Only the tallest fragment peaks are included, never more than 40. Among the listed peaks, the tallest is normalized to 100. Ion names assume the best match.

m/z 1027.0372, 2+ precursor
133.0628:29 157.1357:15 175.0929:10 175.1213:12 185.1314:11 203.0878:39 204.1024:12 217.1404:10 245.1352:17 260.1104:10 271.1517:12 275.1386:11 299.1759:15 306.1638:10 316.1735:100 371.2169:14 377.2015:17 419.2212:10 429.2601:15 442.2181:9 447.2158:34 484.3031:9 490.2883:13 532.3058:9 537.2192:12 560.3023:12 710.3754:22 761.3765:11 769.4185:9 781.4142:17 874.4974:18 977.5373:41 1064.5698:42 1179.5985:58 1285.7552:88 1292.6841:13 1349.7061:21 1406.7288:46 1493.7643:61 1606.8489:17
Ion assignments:
m/z 175.1213: y1+ +R
m/z 306.1638: y2+ +M
m/z 377.2015: y3+ +A
m/z 490.2883: y4+ +L
m/z 710.3754: y6+ +GY
m/z 781.4142: y7+ +A
m/z 977.5373: y9+ +PV
m/z 1064.5698: y10+ +S
m/z 1179.5985: y11+ +D
m/z 1292.6841: y12+ +I
m/z 1349.7061: y13+ +G
m/z 1406.7288: y14+ +G
m/z 1493.7643: y15+ +S
m/z 1606.8489: y16+ +L
m/z 203.0878: b2+ +AM
m/z 316.1735: b3+ +L
m/z 447.2158: b4+ +M
m/z 560.3023: b5+ +L
m/z 761.3765: b8+ +SGG
m/z 175.0929: a2+
m/z 419.2212: a4+
m/z 532.3058: a5+
m/z 157.1357: LA-CO internal
m/z 185.1314: LA internal
m/z 217.1404: ML-CO internal
m/z 245.1352: ML internal
Leading candidate: AMLMLSGGIDSPVAGYLAMR (0.99)
Formula: C89H149N23O26S3; Calculated mass: 2052.0206 Da; Precursor error: +19.1 ppm; Share of listed intensity explained: 72%; Cleavages seen: 16 of 19; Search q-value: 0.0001; Residues the ladder does not order: A1-M2, P12-V13, G15-Y16

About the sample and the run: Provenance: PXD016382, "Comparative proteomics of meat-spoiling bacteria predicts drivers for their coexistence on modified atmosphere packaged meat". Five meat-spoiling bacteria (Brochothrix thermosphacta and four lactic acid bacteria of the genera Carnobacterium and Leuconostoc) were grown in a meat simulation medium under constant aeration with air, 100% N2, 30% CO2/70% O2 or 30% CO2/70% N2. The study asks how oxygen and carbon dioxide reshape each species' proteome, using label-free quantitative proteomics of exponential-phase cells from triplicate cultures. Sample conditions: material: bacterial cells; medium: meat simulation medium; time: exponential growth phase. The digesting enzyme was trypsin. Instrument used: Q Exactive HF-X. Fragmentation used: HCD.